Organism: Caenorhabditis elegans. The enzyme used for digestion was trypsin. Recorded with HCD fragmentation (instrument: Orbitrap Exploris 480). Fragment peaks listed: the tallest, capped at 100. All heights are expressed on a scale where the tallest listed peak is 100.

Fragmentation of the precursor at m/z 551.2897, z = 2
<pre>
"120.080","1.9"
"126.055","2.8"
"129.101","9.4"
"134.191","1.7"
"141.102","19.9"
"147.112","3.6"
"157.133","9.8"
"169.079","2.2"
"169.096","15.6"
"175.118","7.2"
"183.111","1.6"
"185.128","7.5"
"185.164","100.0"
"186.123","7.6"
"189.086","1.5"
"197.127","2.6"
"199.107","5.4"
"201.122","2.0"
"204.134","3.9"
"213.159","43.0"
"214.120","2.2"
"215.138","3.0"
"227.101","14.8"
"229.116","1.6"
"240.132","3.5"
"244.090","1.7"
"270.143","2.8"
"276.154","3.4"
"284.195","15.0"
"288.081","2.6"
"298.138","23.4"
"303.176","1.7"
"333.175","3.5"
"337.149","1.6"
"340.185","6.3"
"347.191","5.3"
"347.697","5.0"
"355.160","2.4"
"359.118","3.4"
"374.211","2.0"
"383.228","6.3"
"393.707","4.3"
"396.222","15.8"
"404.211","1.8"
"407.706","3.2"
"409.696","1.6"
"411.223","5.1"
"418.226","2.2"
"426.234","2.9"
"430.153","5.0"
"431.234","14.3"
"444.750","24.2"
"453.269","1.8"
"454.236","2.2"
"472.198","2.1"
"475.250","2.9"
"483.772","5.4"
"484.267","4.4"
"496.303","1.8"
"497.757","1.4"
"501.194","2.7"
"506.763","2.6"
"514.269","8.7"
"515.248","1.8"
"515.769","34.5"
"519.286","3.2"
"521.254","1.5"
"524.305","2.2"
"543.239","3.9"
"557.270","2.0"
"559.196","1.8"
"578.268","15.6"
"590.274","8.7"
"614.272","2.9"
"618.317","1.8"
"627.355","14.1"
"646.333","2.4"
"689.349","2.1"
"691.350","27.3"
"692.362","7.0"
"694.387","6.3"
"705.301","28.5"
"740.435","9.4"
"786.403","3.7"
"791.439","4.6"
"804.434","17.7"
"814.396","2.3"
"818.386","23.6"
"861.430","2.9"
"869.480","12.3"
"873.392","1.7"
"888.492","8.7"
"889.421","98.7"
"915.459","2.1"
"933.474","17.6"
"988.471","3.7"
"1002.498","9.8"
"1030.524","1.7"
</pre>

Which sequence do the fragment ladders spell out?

Converting the precursor at m/z 551.2897 (2+) to neutral mass gives 1100.565 Da.

The y ions, taken from the C-terminus, build up from water plus a proton (19.018):
y1 175.118: +156.100 = R
y2 303.176: +128.058 = Q
y3 374.211: +71.035 = A
y4 431.234: +57.023 = G
y5 578.268: +147.034 = M(+15.99)
y6 691.350: +113.082 = L/I
y7 804.434: +113.084 = L/I
y8 933.474: +129.040 = E
y9 1030.524: +97.050 = P
Going from the last y ion to the whole peptide (MH+): 71.05 = A

The b-ion series, read from the N-terminus, with a start of 1.007 (one proton):
b2 169.096: +168.089 = a gap that could be A + P
b3 298.138: +129.042 = E
b4 411.223: +113.085 = L/I
b5 524.305: +113.082 = L/I

Spectrum assigned to APEILM[Oxidation]GAQR (calc. 1100.565 Da). Caveat: nothing in these steps tells L from I.

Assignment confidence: 0.99
Peak labels:
141.102: a2
169.096: b2
175.118: y1
270.143: a3
298.138: b3
303.176: y2
340.185: internal PEI
374.211: y3
383.228: a4
411.223: b4
431.234: y4
453.269: internal PEIL
483.772: y9-CH4SO++
506.763: y9-H2O++
514.269: y5-CH4SO
515.769: y9++
519.286: precursor-CH4SO++
524.305: b5
578.268: y5
627.355: y6-CH4SO
691.350: y6
740.435: y7-CH4SO
804.434: y7
869.480: y8-CH4SO
915.459: y8-H2O
933.474: y8
1030.524: y9